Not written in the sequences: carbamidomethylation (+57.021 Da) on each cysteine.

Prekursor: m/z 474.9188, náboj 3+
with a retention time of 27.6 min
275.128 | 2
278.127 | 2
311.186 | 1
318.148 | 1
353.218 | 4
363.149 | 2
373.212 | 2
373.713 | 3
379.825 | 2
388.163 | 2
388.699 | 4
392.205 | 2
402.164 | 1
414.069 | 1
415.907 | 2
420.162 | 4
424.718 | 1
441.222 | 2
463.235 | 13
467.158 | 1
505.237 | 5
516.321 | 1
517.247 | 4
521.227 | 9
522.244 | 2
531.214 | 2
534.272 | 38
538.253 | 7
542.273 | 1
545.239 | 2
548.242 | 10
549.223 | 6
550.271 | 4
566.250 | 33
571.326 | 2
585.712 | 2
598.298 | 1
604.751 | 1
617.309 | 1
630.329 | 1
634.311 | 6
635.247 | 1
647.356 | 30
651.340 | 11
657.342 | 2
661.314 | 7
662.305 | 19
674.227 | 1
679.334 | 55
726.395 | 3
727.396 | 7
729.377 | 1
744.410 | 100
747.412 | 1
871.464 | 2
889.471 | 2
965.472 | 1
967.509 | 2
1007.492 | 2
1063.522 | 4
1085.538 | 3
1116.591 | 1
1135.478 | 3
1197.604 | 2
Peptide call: QHGGWLPLAAMNK
Match confidence: good, 90%
Modified residues: none
Chemical formula: C64H99N19O16S
Mass error: +7.6 ppm
Bonds covered: 5 of 12
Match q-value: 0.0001
Neutral mass: 1421.735 Da
Annotated peaks: {"y4": 463.24, "y5 +A": 534.27, "y6 +L": 647.36, "y7 +P": 744.41, "b5": 566.25, "b6 +L": 679.33, "b7²⁺ +P": 388.70, "b8 +L": 889.47, "y5-NH3": 517.25, "y6-NH3": 630.33, "b5-H2O": 548.24, "b5-NH3": 549.22, "b6-NH3": 662.31, "b8-H2O": 871.46, "a5": 538.25, "a6": 651.34, "int(PLAA)": 353.22, "int(AAMN)": 388.16}

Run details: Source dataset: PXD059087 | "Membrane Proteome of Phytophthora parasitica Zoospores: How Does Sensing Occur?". Biological source: Phytophthora nicotianae. Conditions of this sample: material: zoospore flagella membrane fraction; time: zoospore stage; medium: V8 liquid medium, then 2% water agar for 7 days, zoospores released in water; extract: membrane-enriched (Mem-PER), SDS-PAGE gel band in-gel tryptic digest. Digestion of the proteins employed trypsin. Instrument: timsTOF Pro.